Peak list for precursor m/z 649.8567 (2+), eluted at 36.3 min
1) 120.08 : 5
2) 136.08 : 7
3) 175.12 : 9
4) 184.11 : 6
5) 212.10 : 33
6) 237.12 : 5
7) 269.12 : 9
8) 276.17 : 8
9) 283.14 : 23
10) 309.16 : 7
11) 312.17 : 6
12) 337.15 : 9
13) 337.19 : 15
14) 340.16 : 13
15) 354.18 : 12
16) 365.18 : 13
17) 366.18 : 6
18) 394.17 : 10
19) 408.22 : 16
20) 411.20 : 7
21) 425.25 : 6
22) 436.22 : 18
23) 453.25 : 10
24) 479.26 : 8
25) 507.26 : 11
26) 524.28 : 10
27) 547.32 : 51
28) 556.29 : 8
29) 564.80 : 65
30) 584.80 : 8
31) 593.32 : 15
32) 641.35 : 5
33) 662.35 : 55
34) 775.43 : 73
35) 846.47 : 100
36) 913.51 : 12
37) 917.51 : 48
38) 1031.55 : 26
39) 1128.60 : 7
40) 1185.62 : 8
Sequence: LGPNAALDGTITR
Posterior probability: 0.99
Alternatives: none
Modified residues: none; Calculated mass: 1297.6990 Da; Precursor mass error: -0.1 ppm; Protein match: Polymer-forming cytoskeletal protein (PHG297, Q7WX45); Protein positions: 94-106; Protein's organism: Cupriavidus necator; Precursor neutral mass: 1297.699 Da; Stretches of unproven order: G9-I11
Fragment matches: 846.47 y8 | 775.43 y7 | 564.80 y11²⁺ | 662.35 y6 | 547.32 y5 | 917.51 y9 | 212.10 PN internal | 1031.55 y10 | 283.14 PNA internal | 436.22 b5-NH3 | 593.32 y12²⁺ | 340.16 GPNA internal | 365.18 b4-NH3 | 354.18 PNAA internal | 507.26 b6-NH3 | 524.28 b6 | 453.25 b5 | 269.12 GPN internal | 175.12 y1 | 584.80 y12-NH3²⁺ | 556.29 y11-NH3²⁺ | 1185.62 y12 | 276.17 y2 | 1128.60 y11 | 425.25 a5 | 184.11 PN-CO internal | 641.35 p-NH3²⁺

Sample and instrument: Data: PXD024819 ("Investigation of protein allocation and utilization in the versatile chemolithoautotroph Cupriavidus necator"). Sampled organism(s): Cupriavidus necator H16. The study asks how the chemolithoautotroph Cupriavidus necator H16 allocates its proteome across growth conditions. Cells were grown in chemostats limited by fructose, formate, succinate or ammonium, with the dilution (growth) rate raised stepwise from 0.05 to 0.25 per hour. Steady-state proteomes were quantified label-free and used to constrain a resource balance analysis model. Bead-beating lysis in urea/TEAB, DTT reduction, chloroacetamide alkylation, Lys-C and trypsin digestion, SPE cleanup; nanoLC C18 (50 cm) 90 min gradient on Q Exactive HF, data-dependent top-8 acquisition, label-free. Recorded for this sample: strain: H16 (DSM 428); genome: GCA_000009285.2; material: whole cells; setting: chemostat steady state; medium: minimal medium, ammonium limitation (fructose carbon source); dilution rate: 0.20 per hour. For digestion, trypsin was used. MS/MS on Q Exactive HF, fragmentation by HCD.